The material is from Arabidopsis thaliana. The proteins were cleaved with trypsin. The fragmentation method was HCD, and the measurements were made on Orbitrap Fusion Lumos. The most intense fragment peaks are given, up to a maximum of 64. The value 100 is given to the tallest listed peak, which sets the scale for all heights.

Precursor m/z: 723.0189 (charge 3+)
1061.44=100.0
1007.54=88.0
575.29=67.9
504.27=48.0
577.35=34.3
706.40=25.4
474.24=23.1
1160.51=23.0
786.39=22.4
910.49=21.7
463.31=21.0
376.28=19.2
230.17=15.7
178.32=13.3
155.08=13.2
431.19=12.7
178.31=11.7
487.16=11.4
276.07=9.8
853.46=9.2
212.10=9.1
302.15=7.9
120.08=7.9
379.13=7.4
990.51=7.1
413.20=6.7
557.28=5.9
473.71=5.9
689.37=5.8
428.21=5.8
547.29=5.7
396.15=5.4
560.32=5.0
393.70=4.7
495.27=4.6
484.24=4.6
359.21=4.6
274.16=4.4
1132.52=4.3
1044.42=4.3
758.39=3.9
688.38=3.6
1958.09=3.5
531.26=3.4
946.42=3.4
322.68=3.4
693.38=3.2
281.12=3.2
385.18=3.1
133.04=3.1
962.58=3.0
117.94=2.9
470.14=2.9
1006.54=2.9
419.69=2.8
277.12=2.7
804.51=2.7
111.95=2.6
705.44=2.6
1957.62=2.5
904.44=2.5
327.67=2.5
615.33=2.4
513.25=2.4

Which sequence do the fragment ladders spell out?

For the precursor at m/z 723.0189 in charge state 3+, the neutral mass is 2166.035 Da.

Starting from water plus a proton (19.018), the y series reads from the C-terminus:
y1 376.28: +357.26 = K(+229.16)
y2 463.31: +87.03 = S
y3 577.35: +114.04 = N
y4 706.40: +129.05 = E
y5 853.46: +147.06 = F
y6 910.49: +57.03 = G
y7 1007.54: +97.05 = P
MH+ minus the last y ion: 1159.50 = a gap of unknown composition

From a start of one proton (1.007), the b ions read from the N-terminal end:
b1 359.21: +358.20 = E with the terminal +229.16
b2 474.24: +115.03 = D
b3 575.29: +101.05 = T
b5 786.39: +211.10 = possibly N + P
b6 946.42: +160.03 = C(+57.02)
b7 1061.44: +115.02 = D
b8 1160.51: +99.07 = V

What the steps support is [TMT6plex]-EDT[gap 211.10]C[Carbamidomethyl]DVPGFENSK[TMT6plex]; they leave the rest open.

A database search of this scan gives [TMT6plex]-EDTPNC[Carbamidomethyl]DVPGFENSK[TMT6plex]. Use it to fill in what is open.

- PN: calculated 211.096, observed 211.10
Whole peptide: calculated 2166.030 Da, measured 2166.035.

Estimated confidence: 0.99
Identified fragments:
ion	m/z
y1	376.28
y2	463.31
y3	577.35
y4	706.40
y5	853.46
y6	910.49
y7	1007.54
y7^2	504.27
b1	359.21
b2	474.24
b3	575.29
b5	786.39
b6	946.42
b7	1061.44
b8	1160.51
y3-NH3	560.32
y4-H2O	688.38
y4-NH3	689.37
y7-NH3	990.51
y7-H2O^2	495.27
b3-H2O	557.28
b7-NH3	1044.42
a3	547.29
a5	758.39
a8	1132.52
int PG	155.08
int PN	212.10
int C[Carbamidomethyl]D	276.07
int FE	277.12
int PGF	302.15
int PGFE	431.19
int PNC[Carbamidomethyl]D	487.16
immonium F	120.08
immonium C(cam)	133.04
cleaved tag	230.17